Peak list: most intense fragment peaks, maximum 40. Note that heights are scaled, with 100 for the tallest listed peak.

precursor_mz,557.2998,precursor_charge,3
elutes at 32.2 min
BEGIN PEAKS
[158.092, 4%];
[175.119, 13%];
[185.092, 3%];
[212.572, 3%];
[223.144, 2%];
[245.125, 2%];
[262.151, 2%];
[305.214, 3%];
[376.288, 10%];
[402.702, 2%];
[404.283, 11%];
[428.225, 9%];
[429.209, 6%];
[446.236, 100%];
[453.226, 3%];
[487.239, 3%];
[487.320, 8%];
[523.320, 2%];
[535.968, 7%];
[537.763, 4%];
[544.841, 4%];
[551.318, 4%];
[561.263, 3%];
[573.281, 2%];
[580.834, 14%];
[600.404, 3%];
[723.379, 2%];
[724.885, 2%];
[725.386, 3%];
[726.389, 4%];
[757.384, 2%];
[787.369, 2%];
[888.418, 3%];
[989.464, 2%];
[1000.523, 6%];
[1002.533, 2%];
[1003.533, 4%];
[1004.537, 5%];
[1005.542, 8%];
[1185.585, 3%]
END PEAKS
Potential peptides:
  [+304.2071]-VM[+15.9949]ITTSRDPSSR, probability 0.99
Molecular formula: C62[13C]7H121N19[15N]2O24S; Monoisotopic mass: 1668.8790 Da; Precursor mass error: -0.8 ppm; Bond coverage: 8 of 11; Measured neutral mass: 1668.878 Da; Stretches of unproven order: I3-T4, S6-R7, P9-S10
Marked peaks: y1-NH3 158.09 | y1 175.12 | int(PS) 185.09 | y2-NH3 245.13 | y2 262.15 | whole tag 305.21 | a1 376.29 | y7++ 402.70 | b1 404.28 | y4-H2O 428.23 | y4-NH3 429.21 | y4 446.24 | y8++ 453.23 | b2-CH4SO 487.32 | a2 523.32 | p-CH4SO+++ 535.97 | b2 551.32 | y5 561.26 | b3-CH4SO 600.40 | y7-NH3 787.37 | y8-NH3 888.42 | y9-NH3 989.46

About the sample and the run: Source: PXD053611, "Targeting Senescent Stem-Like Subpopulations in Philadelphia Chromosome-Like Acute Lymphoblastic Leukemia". Biological source: Mus musculus. Recorded for this sample: run type: fraction series; material: leukemia cells from xenograft; health: CRLF2-rearranged Ph-like B-cell acute lymphoblastic leukemia; treatment: ruxolitinib in vivo; extract: TiO2 phosphopeptide enrichment; mixed channels: ruxolitinib 0, 3, 7, 28, 56 days in two xenograft models; fraction: 19. Protein cleavage by trypsin. Fragmentation: HCD; instrument: Q Exactive HF.